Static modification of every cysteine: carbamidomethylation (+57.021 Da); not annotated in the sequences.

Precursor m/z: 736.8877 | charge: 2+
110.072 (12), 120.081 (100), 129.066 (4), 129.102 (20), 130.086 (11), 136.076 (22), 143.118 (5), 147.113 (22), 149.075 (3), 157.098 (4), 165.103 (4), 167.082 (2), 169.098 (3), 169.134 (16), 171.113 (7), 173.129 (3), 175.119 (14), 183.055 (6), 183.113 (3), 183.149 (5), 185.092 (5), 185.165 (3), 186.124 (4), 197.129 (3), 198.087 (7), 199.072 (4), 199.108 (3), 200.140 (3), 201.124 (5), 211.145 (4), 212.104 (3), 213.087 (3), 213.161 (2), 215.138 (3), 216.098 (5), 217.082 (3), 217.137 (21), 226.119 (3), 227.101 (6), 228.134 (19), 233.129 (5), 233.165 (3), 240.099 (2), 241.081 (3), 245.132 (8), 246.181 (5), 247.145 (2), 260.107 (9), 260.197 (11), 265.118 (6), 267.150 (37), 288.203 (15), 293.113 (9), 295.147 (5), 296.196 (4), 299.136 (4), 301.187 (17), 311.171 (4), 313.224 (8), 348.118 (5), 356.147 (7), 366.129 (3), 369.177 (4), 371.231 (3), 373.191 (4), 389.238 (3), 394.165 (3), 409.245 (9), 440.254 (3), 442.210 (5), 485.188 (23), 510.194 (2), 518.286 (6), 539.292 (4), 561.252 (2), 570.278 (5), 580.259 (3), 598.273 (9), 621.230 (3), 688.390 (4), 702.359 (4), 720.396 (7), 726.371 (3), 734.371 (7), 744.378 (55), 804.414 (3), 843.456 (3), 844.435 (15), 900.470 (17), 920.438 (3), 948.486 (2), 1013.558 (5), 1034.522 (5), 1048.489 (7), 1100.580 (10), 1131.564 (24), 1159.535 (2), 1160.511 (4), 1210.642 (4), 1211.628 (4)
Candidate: IMQSLGVPEEEIK
P(correct): 99%
Modifications: none
Elemental formula: C64H109N15O22S
Monoisotopic mass: 1471.7592 Da
Bonds covered: 10 of 12
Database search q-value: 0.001
Specificity: one end was not made by the enzyme
Identified fragments: {"y1": 147.11, "y2": 260.20, "y3": 389.24, "y4": 518.29, "y6": 744.38, "y7": 843.46, "y8": 900.47, "y9": 1013.56, "y10": 1100.58, "b2": 245.13, "b3": 373.19, "y1-H2O": 129.10, "y1-NH3": 130.09, "y3-H2O": 371.23, "y6-H2O": 726.37, "y11-H2O": 1210.64, "y11-NH3": 1211.63, "b4-H2O": 442.21, "a2": 217.14, "internal-PEE": 356.15, "internal-PEEE": 485.19, "internal-PEEEI": 598.27}

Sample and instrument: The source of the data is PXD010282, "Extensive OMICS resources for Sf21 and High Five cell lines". The study's record names Spodoptera frugiperda and Trichoplusia ni. The sample: strain: Sf21; material: cells; extract: tryptic peptides, high pH reversed-phase prefractionated; method: MaxQuant Andromeda peak list, HCD FTMS. For digestion, trypsin was used. Charge deconvolution was applied to those fragments whose charge was readable.